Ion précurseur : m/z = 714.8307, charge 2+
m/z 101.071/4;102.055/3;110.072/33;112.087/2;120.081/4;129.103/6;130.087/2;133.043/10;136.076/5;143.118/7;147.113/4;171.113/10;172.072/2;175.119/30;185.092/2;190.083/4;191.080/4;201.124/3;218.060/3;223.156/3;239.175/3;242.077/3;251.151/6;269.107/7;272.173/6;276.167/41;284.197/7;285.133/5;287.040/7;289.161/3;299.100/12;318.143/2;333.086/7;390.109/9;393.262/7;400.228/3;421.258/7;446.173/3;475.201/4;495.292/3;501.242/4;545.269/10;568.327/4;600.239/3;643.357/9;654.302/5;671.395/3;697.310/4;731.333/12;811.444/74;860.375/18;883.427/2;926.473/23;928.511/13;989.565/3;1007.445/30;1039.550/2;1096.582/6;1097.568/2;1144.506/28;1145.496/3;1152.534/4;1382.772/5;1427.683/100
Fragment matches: {"811.444": "y8", "175.119": "y1", "926.473": "y9", "133.043": "immonium C(cam)", "643.357": "y6", "390.109": "b4", "333.086": "b3", "272.173": "y2", "1096.582": "y11", "568.327": "y5-H2O", "101.071": "immonium Q", "446.173": "C[+57.0215]GID internal", "400.228": "y3", "1039.550": "y10", "112.087": "immonium R-NH3"}
Peptide call: DGC[+57.0215]GIDPAGSVQPR
Reliability: near certain, 99%
Modifications: carbamidomethylation on C3; Molecular formula: C57H93N19O22S; Precursor mass error: +0.4 ppm; Share of listed intensity explained: 30%; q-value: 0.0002; Source protein: FAD-dependent urate hydroxylase HpyO/Asp monooxygenase CreE-like FAD/NAD(P)-binding domain-containing protein (SRIMR7_37740, A0ABY3ZC80); Position in protein: 565-578; Organism: Streptomyces rimosus; Stretches of unproven order: D1-C3, P7-A8, G9-V11

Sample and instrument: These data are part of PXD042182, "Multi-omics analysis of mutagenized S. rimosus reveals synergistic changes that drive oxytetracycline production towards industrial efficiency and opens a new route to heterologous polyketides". Source organism: Streptomyces rimosus subsp. rimosus. Multi-omics comparison of wild-type Streptomyces rimosus with a classical-mutagenesis oxytetracycline hyperproducer, and a derivative in which the oxytetracycline cluster was deleted, grown in mannitol minimal medium. Label-free proteomes were taken during the oxytetracycline production phase (24 h) in biological triplicates. The runs here are MaxQuant peak-list partitions that each contain spectra from all samples. Recorded for this sample: material: cells. Protease used: trypsin. Mass spectrometer used: Q Exactive HF. These are deconvoluted peaks, so an ion of higher charge, the precursor included, can appear at its 1+ m/z.